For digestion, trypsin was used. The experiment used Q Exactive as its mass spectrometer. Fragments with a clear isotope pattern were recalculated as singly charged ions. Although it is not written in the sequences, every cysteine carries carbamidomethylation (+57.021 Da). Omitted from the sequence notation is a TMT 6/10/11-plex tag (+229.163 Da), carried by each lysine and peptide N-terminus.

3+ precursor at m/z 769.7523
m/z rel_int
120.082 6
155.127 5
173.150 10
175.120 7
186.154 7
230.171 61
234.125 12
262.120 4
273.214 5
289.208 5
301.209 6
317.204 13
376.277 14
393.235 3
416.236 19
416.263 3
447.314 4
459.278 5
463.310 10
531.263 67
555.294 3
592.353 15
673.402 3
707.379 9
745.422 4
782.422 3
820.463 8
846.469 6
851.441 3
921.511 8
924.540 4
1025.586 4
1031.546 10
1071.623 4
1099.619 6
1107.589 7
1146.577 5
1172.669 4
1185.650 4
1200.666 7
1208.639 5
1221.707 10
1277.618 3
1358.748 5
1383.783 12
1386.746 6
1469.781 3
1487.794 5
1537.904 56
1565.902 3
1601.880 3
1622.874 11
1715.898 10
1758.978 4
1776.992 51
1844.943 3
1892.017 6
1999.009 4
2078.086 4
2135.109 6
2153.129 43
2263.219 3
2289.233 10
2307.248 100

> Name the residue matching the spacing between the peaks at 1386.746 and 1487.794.
The separation is 101.048, consistent with threonine (T) at residue mass 101.048.

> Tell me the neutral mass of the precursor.
Taking the proton mass 1.00728 off the m/z and then multiplying by 3 gives 2306.235 Da.

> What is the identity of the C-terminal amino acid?
Lysine (K)

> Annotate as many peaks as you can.
y1 376.277
y2 463.310
y3 592.353
y4 707.379
y5 820.463
y6 921.511
y7 1107.589
y8 1208.639
y9 1565.902
y11 1776.992
y12 1892.017
b1 301.209
b2 416.236
b3 531.263
b6 1099.619
b7 1200.666
b8 1386.746
b9 1487.794
b11 1715.898
b12 1844.943
y11-H2O 1758.978
b9-H2O 1469.781
a1 273.214
a6 1071.623
a7 1172.669
a8 1358.748
prec 2307.248
tag ion 230.171

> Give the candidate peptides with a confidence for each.
ADDPNKTWTLDESK
Posterior probability: 99%
Other contenders: none close

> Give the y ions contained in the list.
y1, y2, y3, y4, y5, y6, y7, y8, y9, y11 and y12.

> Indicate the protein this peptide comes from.
Cytochrome c oxidase subunit 2 (ctaC, Q0KES8), residues 277 to 290.

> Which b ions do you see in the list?
b1, b2, b3, b6, b7, b8, b9, b11 and b12.

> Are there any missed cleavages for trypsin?
The number of missed sites is 1: after K6.